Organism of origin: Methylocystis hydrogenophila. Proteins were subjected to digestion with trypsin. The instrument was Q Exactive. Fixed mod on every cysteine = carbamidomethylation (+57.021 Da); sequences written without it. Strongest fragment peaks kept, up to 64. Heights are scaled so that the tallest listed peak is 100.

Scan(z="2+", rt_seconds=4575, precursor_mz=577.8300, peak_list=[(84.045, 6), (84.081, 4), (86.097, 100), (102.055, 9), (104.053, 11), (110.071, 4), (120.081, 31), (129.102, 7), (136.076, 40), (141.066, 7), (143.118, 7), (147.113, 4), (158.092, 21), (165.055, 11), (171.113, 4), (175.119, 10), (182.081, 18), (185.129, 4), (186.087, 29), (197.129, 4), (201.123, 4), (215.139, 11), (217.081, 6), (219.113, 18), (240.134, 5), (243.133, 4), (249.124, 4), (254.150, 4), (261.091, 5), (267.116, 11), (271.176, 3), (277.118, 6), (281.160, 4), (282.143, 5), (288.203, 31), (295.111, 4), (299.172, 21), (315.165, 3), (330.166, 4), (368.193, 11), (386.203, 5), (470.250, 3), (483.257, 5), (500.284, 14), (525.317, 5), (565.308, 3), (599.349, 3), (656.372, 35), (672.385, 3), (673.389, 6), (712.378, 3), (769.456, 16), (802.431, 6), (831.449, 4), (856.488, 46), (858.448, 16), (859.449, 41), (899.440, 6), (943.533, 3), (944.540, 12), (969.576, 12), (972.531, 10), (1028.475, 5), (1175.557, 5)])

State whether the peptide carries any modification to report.
None.

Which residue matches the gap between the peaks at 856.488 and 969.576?
It works out to 113.088, which fits leucine or isoleucine (L/I) (residue mass 113.084).

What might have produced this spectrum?
NALSLGVPDLR (secure, 99%)

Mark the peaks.
* 86.097 = L/I immonium
* 143.118 = internal-LG-CO
* 158.092 = a2
* 171.113 = internal-LG
* 175.119 = y1
* 185.129 = internal-AL
* 186.087 = b2
* 197.129 = internal-VP
* 201.123 = internal-LS
* 254.150 = internal-GVP
* 271.176 = a3
* 281.160 = b3-H2O
* 282.143 = b3-NH3
* 288.203 = y2
* 299.172 = b3
* 368.193 = b4-H2O
* 386.203 = b4
* 483.257 = y4-NH3
* 500.284 = y4
* 599.349 = y5
* 656.372 = y6
* 769.456 = y7
* 856.488 = y8
* 969.576 = y9

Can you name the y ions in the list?
y1, y2, y4, y5, y6, y7, y8 and y9.

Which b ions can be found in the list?
b2, b3 and b4.

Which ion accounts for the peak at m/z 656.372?
mz=656.372; ion=y6; description=the last 6 residues (GVPDLR), charge 1+

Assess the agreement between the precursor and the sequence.
From the calculated m/z, 577.8300, an error of -0.1 ppm follows.